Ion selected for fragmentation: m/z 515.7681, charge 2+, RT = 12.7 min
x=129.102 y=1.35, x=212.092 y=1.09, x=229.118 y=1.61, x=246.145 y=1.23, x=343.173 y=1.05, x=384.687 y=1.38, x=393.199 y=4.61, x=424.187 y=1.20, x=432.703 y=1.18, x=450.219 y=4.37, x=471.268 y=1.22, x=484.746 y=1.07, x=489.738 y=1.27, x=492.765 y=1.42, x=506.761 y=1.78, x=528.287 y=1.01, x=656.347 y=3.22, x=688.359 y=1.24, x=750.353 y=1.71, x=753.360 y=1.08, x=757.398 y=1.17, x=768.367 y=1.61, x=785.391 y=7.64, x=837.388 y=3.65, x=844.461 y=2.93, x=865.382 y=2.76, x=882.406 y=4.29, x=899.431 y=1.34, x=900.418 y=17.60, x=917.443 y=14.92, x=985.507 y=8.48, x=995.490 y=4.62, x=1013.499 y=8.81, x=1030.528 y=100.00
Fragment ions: y2-NH3 at 229.118, y2 at 246.145, b3 at 343.173, b7-NH3(2+) at 384.687, b7(2+) at 393.199, b8(2+) at 450.219, b4 at 471.268, parent-H2O(2+) at 506.761, b5 at 528.287, b6 at 656.347, y6 at 688.359, a7 at 757.398, b7-NH3 at 768.367, b7 at 785.391, y7 at 844.461, b8-NH3 at 882.406, b8 at 899.431, parent at 1030.528
Likeliest peptide: GERKGQENL - fairly confident
Elemental formula: C41H71N15O16
Calculated monoisotopic mass: 1029.5203 Da
Mass error: +1.3 ppm
Share of listed intensity explained: 66%
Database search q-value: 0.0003
Residues the ladder does not order: G1-E2

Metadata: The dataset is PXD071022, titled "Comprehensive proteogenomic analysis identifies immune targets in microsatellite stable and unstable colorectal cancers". The sample analysed here came from Homo sapiens. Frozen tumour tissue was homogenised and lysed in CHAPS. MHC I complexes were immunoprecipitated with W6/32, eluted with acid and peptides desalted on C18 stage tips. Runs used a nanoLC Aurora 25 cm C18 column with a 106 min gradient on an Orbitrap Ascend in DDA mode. Conditions of this sample: material: primary tumor tissue (large intestine); clinical group: colorectal adenocarcinoma; extract: HLA class I peptides (W6/32 immunoprecipitation). These are peptides measured without any protease digest. These spectra were measured on Orbitrap Ascend.